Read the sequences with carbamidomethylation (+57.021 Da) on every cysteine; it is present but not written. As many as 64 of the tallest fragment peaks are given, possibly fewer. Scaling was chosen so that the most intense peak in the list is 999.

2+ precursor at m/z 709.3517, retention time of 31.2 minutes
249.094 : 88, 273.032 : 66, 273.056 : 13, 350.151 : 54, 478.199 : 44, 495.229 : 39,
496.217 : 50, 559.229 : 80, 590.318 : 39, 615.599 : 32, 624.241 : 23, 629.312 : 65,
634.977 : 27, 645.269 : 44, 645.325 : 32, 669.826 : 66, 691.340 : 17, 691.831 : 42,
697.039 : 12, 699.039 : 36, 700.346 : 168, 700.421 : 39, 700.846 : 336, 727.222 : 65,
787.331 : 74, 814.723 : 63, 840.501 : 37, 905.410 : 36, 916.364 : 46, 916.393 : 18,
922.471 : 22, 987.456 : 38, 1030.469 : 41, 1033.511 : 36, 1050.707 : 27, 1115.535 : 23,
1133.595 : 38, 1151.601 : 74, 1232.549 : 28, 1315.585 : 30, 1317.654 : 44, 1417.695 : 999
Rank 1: EHTQYQEILEK (confidence 0.90)
PTMs: none; Backbone bonds with an ion: 4 of 10; Observed mass: 1416.689 Da; Order taken from the database: E1-H2, T3-Q4, Y5-Q6, I8-K11
Annotation:
249.094 : 88 (b2-H2O), 273.032 : 66 (?), 273.056 : 13 (?), 350.151 : 54 (b3-H2O), 478.199 : 44 (b4-H2O), 495.229 : 39 (?),
496.217 : 50 (b4), 559.229 : 80 (?), 590.318 : 39 (?), 615.599 : 32 (?), 624.241 : 23 (?), 629.312 : 65 (?),
634.977 : 27 (?), 645.269 : 44 (?), 645.325 : 32 (?), 669.826 : 66 (?), 691.340 : 17 (?), 691.831 : 42 (?),
697.039 : 12 (?), 699.039 : 36 (?), 700.346 : 168 (precursor-H2O^2), 700.421 : 39 (?), 700.846 : 336 (precursor-NH3^2), 727.222 : 65 (?),
787.331 : 74 (b6), 814.723 : 63 (?), 840.501 : 37 (?), 905.410 : 36 (?), 916.364 : 46 (?), 916.393 : 18 (b7),
922.471 : 22 (y7), 987.456 : 38 (?), 1030.469 : 41 (?), 1033.511 : 36 (y8-NH3), 1050.707 : 27 (?), 1115.535 : 23 (?),
1133.595 : 38 (y9-H2O), 1151.601 : 74 (y9), 1232.549 : 28 (?), 1315.585 : 30 (?), 1317.654 : 44 (?), 1417.695 : 999 (precursor)

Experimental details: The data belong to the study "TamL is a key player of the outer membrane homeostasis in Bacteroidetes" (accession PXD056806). Organism(s): Flavobacterium johnsoniae. Sample details: medium: CYE medium. Proteolysis: trypsin. The peptides were measured on timsTOF Pro.